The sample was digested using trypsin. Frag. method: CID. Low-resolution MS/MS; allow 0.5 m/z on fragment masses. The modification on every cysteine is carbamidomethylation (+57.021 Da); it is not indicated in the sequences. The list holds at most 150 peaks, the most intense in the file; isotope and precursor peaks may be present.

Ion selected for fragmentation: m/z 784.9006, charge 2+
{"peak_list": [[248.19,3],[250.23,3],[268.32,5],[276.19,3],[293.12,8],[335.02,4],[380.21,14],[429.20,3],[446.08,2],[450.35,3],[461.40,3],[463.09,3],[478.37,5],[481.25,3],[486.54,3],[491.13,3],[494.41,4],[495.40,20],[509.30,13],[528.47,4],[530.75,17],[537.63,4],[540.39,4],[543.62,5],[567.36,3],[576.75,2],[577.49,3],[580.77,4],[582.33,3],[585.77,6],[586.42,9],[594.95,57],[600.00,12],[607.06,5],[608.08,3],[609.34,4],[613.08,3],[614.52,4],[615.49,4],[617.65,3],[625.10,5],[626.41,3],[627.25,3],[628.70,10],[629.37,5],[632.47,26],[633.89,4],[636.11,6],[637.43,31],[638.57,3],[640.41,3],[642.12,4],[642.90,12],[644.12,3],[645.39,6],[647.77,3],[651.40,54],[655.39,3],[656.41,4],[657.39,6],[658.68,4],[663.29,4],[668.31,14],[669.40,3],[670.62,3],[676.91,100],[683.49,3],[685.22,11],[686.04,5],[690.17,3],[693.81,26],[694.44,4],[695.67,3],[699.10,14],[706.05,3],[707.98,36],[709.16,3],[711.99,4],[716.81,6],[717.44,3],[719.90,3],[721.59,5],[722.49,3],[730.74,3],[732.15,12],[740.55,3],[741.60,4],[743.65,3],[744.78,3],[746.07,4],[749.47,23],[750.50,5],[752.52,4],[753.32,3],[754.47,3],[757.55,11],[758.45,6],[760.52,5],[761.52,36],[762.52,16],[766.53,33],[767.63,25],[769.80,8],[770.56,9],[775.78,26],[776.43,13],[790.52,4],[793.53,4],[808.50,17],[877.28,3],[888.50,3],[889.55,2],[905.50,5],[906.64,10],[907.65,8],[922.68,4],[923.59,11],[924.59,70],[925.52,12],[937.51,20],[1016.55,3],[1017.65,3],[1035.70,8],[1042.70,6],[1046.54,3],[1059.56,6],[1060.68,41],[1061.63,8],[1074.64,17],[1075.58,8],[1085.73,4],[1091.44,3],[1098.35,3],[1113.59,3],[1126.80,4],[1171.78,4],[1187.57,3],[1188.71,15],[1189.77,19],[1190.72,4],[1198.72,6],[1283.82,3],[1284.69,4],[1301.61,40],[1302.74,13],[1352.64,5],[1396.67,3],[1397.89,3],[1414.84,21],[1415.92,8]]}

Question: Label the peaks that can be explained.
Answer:
268.32	y2 +LK(+8.01)
495.40	y4 +NI
632.47	y5 +H
761.52	y6 +E
924.59	y7 +Y
1060.68	y8 +K(+8.01)
1189.77	y9 +E
676.91	y10^2 +Y
380.21	b3 +SEY
509.30	b4 +E
645.39	b5 +K(+8.01)
808.50	b6 +Y
937.51	b7 +E
1074.64	b8 +H
1188.71	b9 +N
594.95	b9^2
1301.61	b10 +I
651.40	b10^2
1414.84	b11 +L
707.98	b11^2
478.37	y4-17
614.52	y5-18
906.64	y7-18
1042.70	y8-18
1171.78	y9-18
790.52	b6-18
1284.69	b10-17
481.25	a4
762.52	y6 isotope
925.52	y7 isotope
1061.63	y8 isotope
1075.58	b8 isotope
1190.72	y9 isotope
1302.74	b10 isotope
1415.92	b11 isotope

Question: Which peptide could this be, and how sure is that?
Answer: SEYEK(+8.01)YEHNILK(+8.01)
ID confidence: almost certain
Other possibilities: n/a

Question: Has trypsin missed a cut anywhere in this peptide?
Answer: None.

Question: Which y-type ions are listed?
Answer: y2, y4, y5, y6, y7, y8, y9 and y10.

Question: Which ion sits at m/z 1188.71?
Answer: The ion b9 accounts for m/z 1188.71: the first 9 residues (SEYEKYEHN), charge 1+.

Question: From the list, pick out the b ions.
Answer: b3, b4, b5, b6, b7, b8, b9, b10 and b11.